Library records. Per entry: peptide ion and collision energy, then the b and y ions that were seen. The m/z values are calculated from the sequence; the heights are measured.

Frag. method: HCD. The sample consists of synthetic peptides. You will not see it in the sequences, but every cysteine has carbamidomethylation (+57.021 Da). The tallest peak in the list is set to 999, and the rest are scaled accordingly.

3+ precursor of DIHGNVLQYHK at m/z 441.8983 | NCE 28
147.113|94 [y1]
224.121|15 [y3++]
229.118|38 [b2]
269.124|13 [b5++]
284.172|223 [y2]
288.150|42 [y4++]
318.659|38 [b6++]
344.692|103 [y5++]
375.201|23 [b7++]
394.227|26 [y6++]
423.199|43 [b4]
439.230|10 [b8++]
447.235|275 [y3]
479.759|169 [y8++]
537.242|444 [b5]
548.288|649 [y9++]
575.294|660 [y4]
589.291|14 [b10++]
636.310|999 [b6]
688.378|214 [y5]
749.394|90 [b7]
787.446|14 [y6]
877.453|15 [b8]
958.510|27 [y8]
1040.516|14 [b9]

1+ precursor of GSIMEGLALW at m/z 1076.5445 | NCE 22
205.097|10 [y1]
318.181|10 [y2]
502.302|14 [y4]
518.228|44 [b5]
559.324|59 [y5]
575.249|46 [b6]
688.333|310 [b7]
759.371|885 [b8]
819.407|71 [y7]
872.455|999 [b9]
932.491|11 [y8]

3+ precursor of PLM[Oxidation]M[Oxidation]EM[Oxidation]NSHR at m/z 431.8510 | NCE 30
156.593|48 [y2++]
175.119|993 [y1]
200.109|164 [y3++]
211.144|350 [b2]
312.178|491 [y2]
330.648|67 [y5++]
358.180|359 [b3]
399.210|764 [y3]
468.687|97 [y7++]
505.215|186 [b4]
513.253|999 [y4]
542.204|91 [y8++]
634.258|332 [b5]
660.288|101 [y5]
789.331|181 [y6]

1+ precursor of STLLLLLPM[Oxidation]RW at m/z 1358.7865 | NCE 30
361.198|193 [y2]
415.255|346 [b4]
528.339|736 [b5]
605.286|199 [y4]
641.423|999 [b6]
754.507|341 [b7]